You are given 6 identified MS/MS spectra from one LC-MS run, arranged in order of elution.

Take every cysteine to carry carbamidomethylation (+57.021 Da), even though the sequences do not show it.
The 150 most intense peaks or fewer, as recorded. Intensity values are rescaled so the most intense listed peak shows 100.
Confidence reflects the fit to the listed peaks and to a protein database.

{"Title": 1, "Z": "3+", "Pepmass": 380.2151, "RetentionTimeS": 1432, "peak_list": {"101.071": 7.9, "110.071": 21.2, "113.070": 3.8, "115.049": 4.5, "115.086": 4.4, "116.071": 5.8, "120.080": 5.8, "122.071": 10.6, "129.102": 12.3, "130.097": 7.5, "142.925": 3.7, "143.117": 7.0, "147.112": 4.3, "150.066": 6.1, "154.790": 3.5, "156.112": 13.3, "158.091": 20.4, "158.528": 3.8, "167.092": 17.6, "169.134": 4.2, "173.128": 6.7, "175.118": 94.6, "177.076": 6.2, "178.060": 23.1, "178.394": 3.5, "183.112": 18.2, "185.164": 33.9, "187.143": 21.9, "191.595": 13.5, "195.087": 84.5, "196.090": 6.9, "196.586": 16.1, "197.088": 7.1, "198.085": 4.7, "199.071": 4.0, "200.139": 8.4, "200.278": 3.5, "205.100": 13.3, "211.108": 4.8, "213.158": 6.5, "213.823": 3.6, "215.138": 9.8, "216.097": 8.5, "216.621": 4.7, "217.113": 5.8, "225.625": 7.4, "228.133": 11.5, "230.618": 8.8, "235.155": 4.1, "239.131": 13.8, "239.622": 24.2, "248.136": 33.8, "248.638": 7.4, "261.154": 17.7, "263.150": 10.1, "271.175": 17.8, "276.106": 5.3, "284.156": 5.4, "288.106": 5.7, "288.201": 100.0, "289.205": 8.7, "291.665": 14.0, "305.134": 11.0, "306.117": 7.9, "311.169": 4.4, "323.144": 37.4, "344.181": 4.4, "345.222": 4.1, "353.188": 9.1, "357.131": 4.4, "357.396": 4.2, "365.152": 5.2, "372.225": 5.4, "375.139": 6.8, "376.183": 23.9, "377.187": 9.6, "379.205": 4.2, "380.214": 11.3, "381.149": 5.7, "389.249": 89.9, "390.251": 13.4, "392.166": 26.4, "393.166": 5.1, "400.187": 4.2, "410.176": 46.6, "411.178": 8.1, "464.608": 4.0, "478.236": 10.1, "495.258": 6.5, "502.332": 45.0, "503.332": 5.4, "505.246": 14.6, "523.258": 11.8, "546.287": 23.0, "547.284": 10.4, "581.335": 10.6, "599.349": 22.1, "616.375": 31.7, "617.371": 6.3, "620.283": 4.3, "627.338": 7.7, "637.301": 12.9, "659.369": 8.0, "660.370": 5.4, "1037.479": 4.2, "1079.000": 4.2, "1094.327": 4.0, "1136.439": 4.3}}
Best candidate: GHQSLNLTLR
Posterior probability: 99%
Could also be: none found
Modifications: none
Elemental formula: C48H83N17O15
Theoretical neutral mass: 1137.6255 Da
Marked peaks:
| m/z | ion |
|---|---|
| 101.071 | imm. Q |
| 110.071 | imm. H |
| 158.091 | y1-NH3 |
| 167.092 | a2 |
| 175.118 | y1 |
| 177.076 | b2-H2O |
| 187.143 | int LT-CO |
| 195.087 | b2 |
| 196.090 | b2 isotope |
| 196.586 | b4-H2O 2+ |
| 197.088 | b4-H2O 2+ isotope |
| 198.085 | int QS-H2O |
| 200.139 | int LN-CO |
| 215.138 | int LT |
| 216.097 | int QS |
| 228.133 | int LN |
| 271.175 | y2-NH3 |
| 288.201 | y2 |
| 289.205 | y2 isotope |
| 305.134 | b3-H2O |
| 306.117 | b3-NH3 |
| 323.144 | b3 |
| 372.225 | y3-NH3 |
| 380.214 | parent 3+ |
| 389.249 | y3 |
| 390.251 | y3 isotope |
| 392.166 | b4-H2O |
| 393.166 | b4-H2O isotope |
| 410.176 | b4 |
| 411.178 | b4 isotope |
| 502.332 | y4 |
| 503.332 | y4 isotope |
| 505.246 | b5-H2O |
| 523.258 | b5 |
| 599.349 | y5-NH3 |
| 616.375 | y5 |
| 637.301 | b6 |

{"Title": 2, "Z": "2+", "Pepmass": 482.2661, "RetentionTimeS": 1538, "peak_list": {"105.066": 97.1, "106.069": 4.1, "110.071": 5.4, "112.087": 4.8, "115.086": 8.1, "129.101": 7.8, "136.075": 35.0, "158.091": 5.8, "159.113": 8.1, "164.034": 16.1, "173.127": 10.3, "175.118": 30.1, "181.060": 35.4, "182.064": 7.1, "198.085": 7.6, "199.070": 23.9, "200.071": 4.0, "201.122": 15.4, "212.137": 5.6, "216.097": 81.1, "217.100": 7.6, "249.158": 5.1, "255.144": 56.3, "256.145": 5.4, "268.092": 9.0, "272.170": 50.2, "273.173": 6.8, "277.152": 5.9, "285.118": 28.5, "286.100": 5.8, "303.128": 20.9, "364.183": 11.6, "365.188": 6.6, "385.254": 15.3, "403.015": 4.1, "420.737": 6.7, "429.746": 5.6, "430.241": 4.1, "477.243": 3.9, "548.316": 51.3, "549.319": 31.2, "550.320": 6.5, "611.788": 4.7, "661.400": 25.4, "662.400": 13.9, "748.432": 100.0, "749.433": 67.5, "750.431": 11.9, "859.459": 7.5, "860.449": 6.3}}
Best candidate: SQSIYIPR
Posterior probability: 99%
Could also be: none found
Modifications: none
Elemental formula: C43H70N12O13
Theoretical neutral mass: 962.5185 Da
Marked peaks:
| m/z | ion |
|---|---|
| 112.087 | imm. R-NH3 |
| 136.075 | imm. Y |
| 158.091 | y1-NH3 |
| 173.127 | int SI-CO |
| 175.118 | y1 |
| 198.085 | b2-H2O |
| 199.070 | b2-NH3 |
| 200.071 | b2-NH3 isotope |
| 201.122 | int SI |
| 216.097 | b2 |
| 217.100 | b2 isotope |
| 249.158 | int IY-CO |
| 255.144 | y2-NH3 |
| 256.145 | y2-NH3 isotope |
| 272.170 | y2 |
| 273.173 | y2 isotope |
| 277.152 | int IY |
| 285.118 | b3-H2O |
| 286.100 | b3-NH3 |
| 303.128 | b3 |
| 364.183 | int SIY |
| 385.254 | y3 |
| 429.746 | y7-H2O 2+ |
| 548.316 | y4 |
| 549.319 | y4 isotope |
| 550.320 | y4 2nd isotope |
| 661.400 | y5 |
| 662.400 | y5 isotope |
| 748.432 | y6 |
| 749.433 | y6 isotope |
| 750.431 | y6 2nd isotope |
| 859.459 | y7-NH3 |

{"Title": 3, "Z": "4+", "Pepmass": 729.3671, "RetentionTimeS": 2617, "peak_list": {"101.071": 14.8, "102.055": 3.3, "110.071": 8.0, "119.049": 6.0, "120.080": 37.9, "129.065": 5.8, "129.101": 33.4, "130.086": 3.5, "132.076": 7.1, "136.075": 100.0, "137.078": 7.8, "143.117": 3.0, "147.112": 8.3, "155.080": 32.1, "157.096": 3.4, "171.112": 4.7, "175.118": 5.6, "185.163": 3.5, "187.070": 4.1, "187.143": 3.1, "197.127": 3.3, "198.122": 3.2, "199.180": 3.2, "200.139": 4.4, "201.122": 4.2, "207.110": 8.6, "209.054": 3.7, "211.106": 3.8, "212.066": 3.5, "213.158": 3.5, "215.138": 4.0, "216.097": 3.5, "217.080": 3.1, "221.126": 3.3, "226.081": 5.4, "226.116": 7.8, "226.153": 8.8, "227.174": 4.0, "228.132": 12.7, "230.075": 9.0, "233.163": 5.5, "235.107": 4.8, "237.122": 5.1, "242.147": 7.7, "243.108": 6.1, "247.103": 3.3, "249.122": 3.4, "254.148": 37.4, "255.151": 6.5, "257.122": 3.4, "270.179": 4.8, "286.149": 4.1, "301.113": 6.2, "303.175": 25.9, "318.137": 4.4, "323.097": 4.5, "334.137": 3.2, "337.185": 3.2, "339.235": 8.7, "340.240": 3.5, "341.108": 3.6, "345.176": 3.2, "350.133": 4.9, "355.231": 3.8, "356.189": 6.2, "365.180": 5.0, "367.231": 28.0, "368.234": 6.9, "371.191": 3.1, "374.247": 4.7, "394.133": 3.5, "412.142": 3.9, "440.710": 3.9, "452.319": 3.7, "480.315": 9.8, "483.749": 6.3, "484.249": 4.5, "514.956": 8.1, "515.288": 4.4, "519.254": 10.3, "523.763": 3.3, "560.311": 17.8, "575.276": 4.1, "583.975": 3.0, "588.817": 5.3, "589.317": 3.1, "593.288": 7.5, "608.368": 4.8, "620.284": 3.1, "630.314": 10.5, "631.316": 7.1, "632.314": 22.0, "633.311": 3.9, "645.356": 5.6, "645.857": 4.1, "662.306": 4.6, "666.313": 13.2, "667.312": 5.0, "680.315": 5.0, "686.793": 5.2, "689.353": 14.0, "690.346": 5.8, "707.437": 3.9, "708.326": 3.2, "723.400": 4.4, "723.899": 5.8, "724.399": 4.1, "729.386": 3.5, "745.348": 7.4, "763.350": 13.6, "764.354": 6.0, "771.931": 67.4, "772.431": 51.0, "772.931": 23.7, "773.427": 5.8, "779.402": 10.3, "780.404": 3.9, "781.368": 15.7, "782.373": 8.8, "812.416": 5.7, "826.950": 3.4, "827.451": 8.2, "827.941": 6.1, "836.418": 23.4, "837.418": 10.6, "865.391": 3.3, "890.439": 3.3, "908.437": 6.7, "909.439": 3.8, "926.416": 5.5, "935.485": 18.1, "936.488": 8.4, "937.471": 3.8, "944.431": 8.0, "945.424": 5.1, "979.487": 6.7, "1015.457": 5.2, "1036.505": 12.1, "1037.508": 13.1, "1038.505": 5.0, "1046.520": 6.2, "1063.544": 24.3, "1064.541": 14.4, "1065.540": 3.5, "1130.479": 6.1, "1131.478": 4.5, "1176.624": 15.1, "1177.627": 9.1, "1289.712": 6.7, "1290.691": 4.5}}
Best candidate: KSETFSTYADNQPGVLIQVFEGERAK
Posterior probability: 99%
Could also be: none found
Modifications: none
Elemental formula: C129H200N34O43
Theoretical neutral mass: 2913.4509 Da
Marked peaks:
| m/z | ion |
|---|---|
| 101.071 | imm. Q |
| 102.055 | imm. E |
| 120.080 | imm. F |
| 129.101 | y1-H2O |
| 130.086 | y1-NH3 |
| 136.075 | imm. Y |
| 137.078 | imm. Y isotope |
| 147.112 | y1 |
| 155.080 | int PG |
| 157.096 | int GV |
| 185.163 | int VL-CO |
| 187.070 | int AD |
| 198.122 | b2-H2O |
| 199.180 | int LI-CO |
| 200.139 | y2-H2O |
| 201.122 | y2-NH3 |
| 207.110 | int FS-CO |
| 213.158 | int VL |
| 217.080 | int SE |
| 221.126 | int TF-CO |
| 226.116 | int QP |
| 227.174 | int LI |
| 228.132 | int QV |
| 230.075 | int DN |
| 235.107 | int FS |
| 242.147 | int IQ |
| 243.108 | int NQ |
| 249.122 | int TF |
| 254.148 | int PGV |
| 255.151 | int PGV isotope |
| 270.179 | int GVL |
| 286.149 | int ER |
| 301.113 | int ADN |
| 334.137 | int FEG |
| 345.176 | b3 |
| 350.133 | int YAD |
| 355.231 | int LIQ |
| 367.231 | int PGVL |
| 368.234 | int PGVL isotope |
| 374.247 | y3 |
| 480.315 | int PGVLI |
| 514.956 | y14 3+ |
| 515.288 | y14 3+ isotope |
| 523.763 | y9-NH3 2+ |
| 560.311 | y5 |
| 575.276 | b5-H2O |
| 588.817 | y10 2+ |
| 589.317 | y10 2+ isotope |
| 593.288 | b5 |
| 608.368 | int PGVLIQ |
| 645.356 | y11 2+ |
| 645.857 | y11 2+ isotope |
| 662.306 | b6-H2O |
| 680.315 | b6 |
| 686.793 | b12 2+ |
| 689.353 | y6 |
| 723.400 | y13 2+ |
| 723.899 | y13 2+ isotope |
| 724.399 | y13 2+ 2nd isotope |
| 763.350 | b7-H2O |
| 764.354 | b7-H2O isotope |
| 771.931 | y14 2+ |
| 772.431 | y14 2+ isotope |
| 772.931 | y14 2+ 2nd isotope |
| 773.427 | y14 2+ 3rd isotope |
| 781.368 | b7 |
| 782.373 | b7 isotope |
| 826.950 | y15-H2O 2+ |
| 827.451 | y15-NH3 2+ |
| 836.418 | y7 |
| 837.418 | y7 isotope |
| 926.416 | b8-H2O |
| 935.485 | y8 |
| 936.488 | y8 isotope |
| 944.431 | b8 |
| 1015.457 | b9 |
| 1046.520 | y9-NH3 |
| 1063.544 | y9 |
| 1064.541 | y9 isotope |
| 1065.540 | y9 2nd isotope |
| 1130.479 | b10 |
| 1131.478 | b10 isotope |
| 1176.624 | y10 |
| 1177.627 | y10 isotope |
| 1289.712 | y11 |

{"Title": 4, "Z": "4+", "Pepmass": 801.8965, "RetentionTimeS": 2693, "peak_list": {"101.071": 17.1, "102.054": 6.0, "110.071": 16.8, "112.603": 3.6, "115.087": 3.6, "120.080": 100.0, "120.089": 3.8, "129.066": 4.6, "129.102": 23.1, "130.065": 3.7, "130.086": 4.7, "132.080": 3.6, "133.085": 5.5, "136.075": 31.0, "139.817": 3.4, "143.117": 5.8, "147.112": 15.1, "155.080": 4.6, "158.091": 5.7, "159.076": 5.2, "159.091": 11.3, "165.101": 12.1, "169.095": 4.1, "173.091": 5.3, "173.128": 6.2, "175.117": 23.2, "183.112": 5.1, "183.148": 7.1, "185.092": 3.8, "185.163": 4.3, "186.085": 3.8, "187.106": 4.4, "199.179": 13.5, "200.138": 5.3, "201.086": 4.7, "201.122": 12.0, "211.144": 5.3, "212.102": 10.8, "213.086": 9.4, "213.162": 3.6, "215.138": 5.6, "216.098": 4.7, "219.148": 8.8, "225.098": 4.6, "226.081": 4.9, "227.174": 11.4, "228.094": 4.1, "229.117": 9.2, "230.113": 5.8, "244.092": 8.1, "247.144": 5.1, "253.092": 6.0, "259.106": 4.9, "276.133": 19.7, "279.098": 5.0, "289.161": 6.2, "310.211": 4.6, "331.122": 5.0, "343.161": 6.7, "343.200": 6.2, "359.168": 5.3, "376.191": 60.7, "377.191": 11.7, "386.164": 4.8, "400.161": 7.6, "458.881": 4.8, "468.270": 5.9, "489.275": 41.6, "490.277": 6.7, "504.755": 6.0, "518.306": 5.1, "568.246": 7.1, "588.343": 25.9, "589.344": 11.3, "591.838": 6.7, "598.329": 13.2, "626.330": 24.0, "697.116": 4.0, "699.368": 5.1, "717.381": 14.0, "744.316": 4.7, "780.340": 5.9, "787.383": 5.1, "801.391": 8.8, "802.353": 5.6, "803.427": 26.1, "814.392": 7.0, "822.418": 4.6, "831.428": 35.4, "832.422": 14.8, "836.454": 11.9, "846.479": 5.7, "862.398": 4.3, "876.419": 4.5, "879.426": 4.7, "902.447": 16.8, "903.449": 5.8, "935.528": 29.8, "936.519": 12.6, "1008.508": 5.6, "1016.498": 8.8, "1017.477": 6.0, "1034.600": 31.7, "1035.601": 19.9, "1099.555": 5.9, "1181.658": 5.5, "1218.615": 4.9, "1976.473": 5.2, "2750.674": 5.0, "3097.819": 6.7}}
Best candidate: LIDHFPLVVFQTGSGTQSNM[+15.9949]NANEVISNR
Posterior probability: 99%
Could also be: none found
Modifications: oxidation on M20
Elemental formula: C138H218N40O46S
Theoretical neutral mass: 3203.5670 Da
Marked peaks:
| m/z | ion |
|---|---|
| 101.071 | imm. Q |
| 102.054 | imm. E |
| 110.071 | imm. H |
| 120.080 | imm. F |
| 158.091 | y1-NH3 |
| 159.076 | int TG |
| 173.128 | int IS-CO |
| 175.117 | y1 |
| 183.112 | int IS-H2O |
| 183.148 | int PL-CO |
| 186.085 | int NA |
| 199.179 | a2 |
| 201.122 | int IS |
| 211.144 | int PL |
| 212.102 | int QT-H2O |
| 216.098 | int QS |
| 219.148 | int VF-CO |
| 225.098 | int DH-CO |
| 226.081 | int NE-H2O |
| 227.174 | b2 |
| 229.117 | int ID |
| 230.113 | int QT |
| 244.092 | int NE |
| 247.144 | int VF |
| 253.092 | int DH |
| 276.133 | int FQ |
| 289.161 | y2 |
| 310.211 | int PLV |
| 343.161 | int NEV |
| 359.168 | y3-NH3 |
| 376.191 | y3 |
| 377.191 | y3 isotope |
| 400.161 | int DHF |
| 468.270 | b8 2+ |
| 489.275 | y4 |
| 490.277 | y4 isotope |
| 588.343 | y5 |
| 589.344 | y5 isotope |
| 598.329 | a5 |
| 626.330 | b5 |
| 699.368 | y6-H2O |
| 717.381 | y6 |
| 814.392 | y7-NH3 |
| 831.428 | y7 |
| 836.454 | b7 |
| 935.528 | b8 |
| 1016.498 | y9 |
| 1034.600 | b9 |
| 1035.601 | b9 isotope |
| 1181.658 | b10 |

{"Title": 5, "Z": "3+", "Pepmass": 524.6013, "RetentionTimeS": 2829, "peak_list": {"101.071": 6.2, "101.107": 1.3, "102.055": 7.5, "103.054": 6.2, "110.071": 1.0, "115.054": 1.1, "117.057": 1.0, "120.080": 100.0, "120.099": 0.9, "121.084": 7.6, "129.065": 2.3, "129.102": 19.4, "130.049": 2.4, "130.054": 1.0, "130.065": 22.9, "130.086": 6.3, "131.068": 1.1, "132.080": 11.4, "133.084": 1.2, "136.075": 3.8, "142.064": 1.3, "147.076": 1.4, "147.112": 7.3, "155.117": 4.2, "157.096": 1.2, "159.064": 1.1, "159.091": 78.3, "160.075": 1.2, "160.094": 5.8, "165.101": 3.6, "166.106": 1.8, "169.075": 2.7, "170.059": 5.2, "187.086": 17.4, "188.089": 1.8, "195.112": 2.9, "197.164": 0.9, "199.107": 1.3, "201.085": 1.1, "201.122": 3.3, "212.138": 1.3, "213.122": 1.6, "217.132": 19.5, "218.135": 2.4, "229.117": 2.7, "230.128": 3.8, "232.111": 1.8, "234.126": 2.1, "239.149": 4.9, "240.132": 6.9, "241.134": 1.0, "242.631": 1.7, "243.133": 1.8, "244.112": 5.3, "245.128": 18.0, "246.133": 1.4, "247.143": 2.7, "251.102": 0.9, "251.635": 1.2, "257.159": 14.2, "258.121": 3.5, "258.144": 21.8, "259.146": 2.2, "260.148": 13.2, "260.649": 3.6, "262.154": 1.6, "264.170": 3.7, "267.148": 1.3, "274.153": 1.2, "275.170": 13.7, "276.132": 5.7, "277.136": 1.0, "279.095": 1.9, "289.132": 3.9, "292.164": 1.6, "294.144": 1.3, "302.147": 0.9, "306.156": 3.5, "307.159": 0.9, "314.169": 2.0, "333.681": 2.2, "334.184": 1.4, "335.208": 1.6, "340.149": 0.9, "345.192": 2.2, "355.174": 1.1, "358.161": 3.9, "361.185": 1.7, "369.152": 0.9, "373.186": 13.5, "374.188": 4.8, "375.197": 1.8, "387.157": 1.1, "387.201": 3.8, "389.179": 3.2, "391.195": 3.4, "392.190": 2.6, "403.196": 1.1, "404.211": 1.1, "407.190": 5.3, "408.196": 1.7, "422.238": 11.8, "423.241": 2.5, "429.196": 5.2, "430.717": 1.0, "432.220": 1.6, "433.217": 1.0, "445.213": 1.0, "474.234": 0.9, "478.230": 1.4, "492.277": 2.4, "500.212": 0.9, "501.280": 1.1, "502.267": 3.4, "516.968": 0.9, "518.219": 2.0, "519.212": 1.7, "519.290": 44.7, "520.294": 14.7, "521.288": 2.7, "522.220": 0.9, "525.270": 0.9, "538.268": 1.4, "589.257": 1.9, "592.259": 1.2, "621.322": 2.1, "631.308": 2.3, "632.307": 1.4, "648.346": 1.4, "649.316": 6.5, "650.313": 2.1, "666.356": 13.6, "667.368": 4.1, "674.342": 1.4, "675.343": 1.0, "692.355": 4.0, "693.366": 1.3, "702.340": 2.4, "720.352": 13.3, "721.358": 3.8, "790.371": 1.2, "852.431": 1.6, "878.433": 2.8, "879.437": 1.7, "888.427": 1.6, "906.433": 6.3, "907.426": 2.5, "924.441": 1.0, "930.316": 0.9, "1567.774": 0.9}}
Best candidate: KYDLEAWFPFQK
Posterior probability: 99%
Could also be: none found
Modifications: none
Elemental formula: C78H106N16O19
Theoretical neutral mass: 1570.7820 Da
Marked peaks:
| m/z | ion |
|---|---|
| 101.071 | imm. Q |
| 101.107 | a1 |
| 102.055 | imm. E |
| 120.080 | imm. F |
| 121.084 | imm. F isotope |
| 129.102 | y1-H2O |
| 130.086 | y1-NH3 |
| 136.075 | imm. Y |
| 147.112 | y1 |
| 159.091 | imm. W |
| 160.094 | imm. W isotope |
| 201.085 | int EA |
| 201.122 | int DL-CO |
| 217.132 | int FP-CO |
| 218.135 | int FP-CO isotope |
| 229.117 | int DL |
| 230.128 | int AW-CO |
| 243.133 | int LE |
| 245.128 | int FP |
| 246.133 | int FP isotope |
| 251.102 | int YD-CO |
| 251.635 | b4-H2O 2+ |
| 257.159 | y2-H2O |
| 258.121 | int AW |
| 258.144 | y2-NH3 |
| 259.146 | y2-NH3 isotope |
| 260.148 | y4 2+ |
| 260.649 | y4 2+ isotope |
| 264.170 | a2 |
| 274.153 | b2-H2O |
| 275.170 | y2 |
| 276.132 | int FQ |
| 277.136 | int FQ isotope |
| 279.095 | int YD |
| 292.164 | b2 |
| 314.169 | int LEA |
| 333.681 | y5 2+ |
| 334.184 | y5 2+ isotope |
| 340.149 | int DLE-H2O |
| 358.161 | int DLE |
| 373.186 | int PFQ |
| 374.188 | int PFQ isotope |
| 389.179 | b3-H2O |
| 407.190 | b3 |
| 408.196 | b3 isotope |
| 422.238 | y3 |
| 423.241 | y3 isotope |
| 429.196 | int DLEA |
| 501.280 | y4-H2O |
| 502.267 | b4-H2O |
| 519.290 | y4 |
| 520.294 | y4 isotope |
| 621.322 | a5 |
| 631.308 | b5-H2O |
| 632.307 | b5-H2O isotope |
| 649.316 | b5 |
| 650.313 | b5 isotope |
| 666.356 | y5 |
| 692.355 | a6 |
| 702.340 | b6-H2O |
| 720.352 | b6 |
| 721.358 | b6 isotope |
| 852.431 | y6 |
| 878.433 | a7 |
| 879.437 | a7 isotope |
| 888.427 | b7-H2O |
| 906.433 | b7 |

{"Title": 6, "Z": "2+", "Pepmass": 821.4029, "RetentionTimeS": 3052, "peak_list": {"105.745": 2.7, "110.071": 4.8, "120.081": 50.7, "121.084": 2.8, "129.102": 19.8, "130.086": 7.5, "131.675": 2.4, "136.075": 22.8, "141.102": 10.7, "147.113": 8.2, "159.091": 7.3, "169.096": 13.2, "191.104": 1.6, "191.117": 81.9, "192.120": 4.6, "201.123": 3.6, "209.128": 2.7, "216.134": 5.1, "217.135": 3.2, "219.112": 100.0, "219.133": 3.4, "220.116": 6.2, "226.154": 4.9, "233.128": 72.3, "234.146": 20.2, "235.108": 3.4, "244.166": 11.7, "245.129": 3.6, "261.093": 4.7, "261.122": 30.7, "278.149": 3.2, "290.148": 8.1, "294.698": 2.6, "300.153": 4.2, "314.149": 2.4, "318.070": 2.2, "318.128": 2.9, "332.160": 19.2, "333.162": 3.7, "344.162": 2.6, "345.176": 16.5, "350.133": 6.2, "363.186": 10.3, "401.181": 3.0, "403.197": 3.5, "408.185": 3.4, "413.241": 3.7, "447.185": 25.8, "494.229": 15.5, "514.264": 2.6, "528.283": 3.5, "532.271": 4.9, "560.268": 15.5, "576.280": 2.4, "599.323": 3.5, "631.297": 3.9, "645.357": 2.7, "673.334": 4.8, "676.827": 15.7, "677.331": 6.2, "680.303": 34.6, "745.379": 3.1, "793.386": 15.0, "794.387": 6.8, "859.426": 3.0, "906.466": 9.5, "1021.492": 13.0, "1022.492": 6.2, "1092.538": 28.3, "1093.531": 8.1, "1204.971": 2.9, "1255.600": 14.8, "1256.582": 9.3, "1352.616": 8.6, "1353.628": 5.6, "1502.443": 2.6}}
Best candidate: AFAPYADLIWMESK
Posterior probability: 99%
Could also be: none found
Modifications: none
Elemental formula: C78H112N16O21S
Theoretical neutral mass: 1640.7909 Da
Marked peaks:
| m/z | ion |
|---|---|
| 120.081 | imm. F |
| 121.084 | imm. F isotope |
| 129.102 | y1-H2O |
| 130.086 | y1-NH3 |
| 136.075 | imm. Y |
| 141.102 | int AP-CO |
| 147.113 | y1 |
| 159.091 | imm. W |
| 169.096 | int AP |
| 191.117 | a2 |
| 192.120 | a2 isotope |
| 216.134 | y2-H2O |
| 219.112 | b2 |
| 220.116 | b2 isotope |
| 233.128 | int PY-CO |
| 234.146 | y2 |
| 235.108 | int YA |
| 261.122 | int PY |
| 290.148 | b3 |
| 300.153 | int ADL |
| 318.128 | int WM |
| 332.160 | int APY |
| 333.162 | int APY isotope |
| 345.176 | y3-H2O |
| 350.133 | int YAD |
| 363.186 | y3 |
| 403.197 | int APYA |
| 413.241 | int ADLI |
| 447.185 | int PYAD |
| 494.229 | y4 |
| 528.283 | int DLIW |
| 560.268 | int PYADL |
| 676.827 | y11 2+ |
| 677.331 | y11 2+ isotope |
| 680.303 | y5 |
| 793.386 | y6 |
| 794.387 | y6 isotope |
| 906.466 | y7 |
| 1021.492 | y8 |
| 1022.492 | y8 isotope |
| 1092.538 | y9 |
| 1255.600 | y10 |

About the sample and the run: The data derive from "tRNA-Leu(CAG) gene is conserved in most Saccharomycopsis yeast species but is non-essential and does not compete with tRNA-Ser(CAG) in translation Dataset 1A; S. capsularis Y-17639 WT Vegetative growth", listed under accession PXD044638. The biological source of the sample is Saccharomycopsis capsularis. The study tests whether the conserved tRNA-Leu(CAG) gene in Saccharomycopsis yeasts leads to leucine translation of CUG codons, which are normally read as serine. This dataset holds proteomics of wild-type S. capsularis grown vegetatively on YPD agar, measured as whole cell lysates or pseudo-fractions. Recorded for this sample: strain: NRRL Y-17639; genotype: wild type; material: cells; medium: YPD agar; time: vegetative growth, 3 days. Proteolysis was carried out with trypsin. Which instrument and fragmentation? Q Exactive and HCD.